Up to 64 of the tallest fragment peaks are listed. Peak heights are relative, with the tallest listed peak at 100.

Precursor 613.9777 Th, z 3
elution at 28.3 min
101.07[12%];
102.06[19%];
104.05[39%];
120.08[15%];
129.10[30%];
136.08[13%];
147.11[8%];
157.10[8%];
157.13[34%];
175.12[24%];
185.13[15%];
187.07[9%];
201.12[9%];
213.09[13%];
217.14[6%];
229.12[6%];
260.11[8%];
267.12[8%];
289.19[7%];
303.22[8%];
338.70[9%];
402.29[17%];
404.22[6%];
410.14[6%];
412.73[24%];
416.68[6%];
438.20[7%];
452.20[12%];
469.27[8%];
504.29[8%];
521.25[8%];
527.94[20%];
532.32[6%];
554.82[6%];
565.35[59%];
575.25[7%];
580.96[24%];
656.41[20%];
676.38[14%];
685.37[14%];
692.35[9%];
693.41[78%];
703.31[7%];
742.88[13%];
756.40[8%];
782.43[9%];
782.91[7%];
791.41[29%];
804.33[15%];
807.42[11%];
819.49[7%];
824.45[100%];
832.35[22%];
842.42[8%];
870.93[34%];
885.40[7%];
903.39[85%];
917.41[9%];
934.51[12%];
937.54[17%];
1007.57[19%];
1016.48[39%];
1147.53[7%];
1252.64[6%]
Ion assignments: {"175.12": "y1", "303.22": "y2", "402.29": "y3", "565.35": "y4", "693.41": "y5", "824.45": "y6", "412.73": "y6++", "937.54": "y7", "469.27": "y7++", "1252.64": "y10", "692.35": "y11++", "756.40": "y12++", "842.42": "y14++", "870.93": "y15++", "580.96": "y15+++", "157.10": "b2", "703.31": "b7", "832.35": "b8", "416.68": "b8++", "903.39": "b9", "452.20": "b9++", "1016.48": "b10", "1147.53": "b11", "676.38": "y5-NH3", "338.70": "y5-NH3++", "807.42": "y6-NH3", "404.22": "y6-NH3++", "129.10": "a2", "157.13": "internal AI-CO", "185.13": "internal AI", "260.11": "internal MQ", "101.07": "imm(Q)", "102.06": "imm(E)", "104.05": "imm(M)", "136.08": "imm(Y)"}
Interpretation: VGGDKMDEAIMQYVKR (99%)
Modifications: none | Monoisotopic mass: 1838.9019 Da | Precursor error: +5.1 ppm | Explained intensity: 73% | Source protein: Cell shape-determining protein MreB (mreB, A0A4P6HS81) | Residues: 190-205 | Order not shown by the fragments: G3-D4

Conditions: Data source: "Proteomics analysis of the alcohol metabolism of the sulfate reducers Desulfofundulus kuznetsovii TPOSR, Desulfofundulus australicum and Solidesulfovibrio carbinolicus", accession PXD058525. The sample: material: cells; genotype: wild type; treatment: electron donor: methanol; dose: 20 mM; medium: sulfate basal medium with cobalt and vitamin B12; time: mid-exponential phase. The protease here was trypsin. Mass spectrometer: Orbitrap Exploris 480. Fragmentation method: HCD.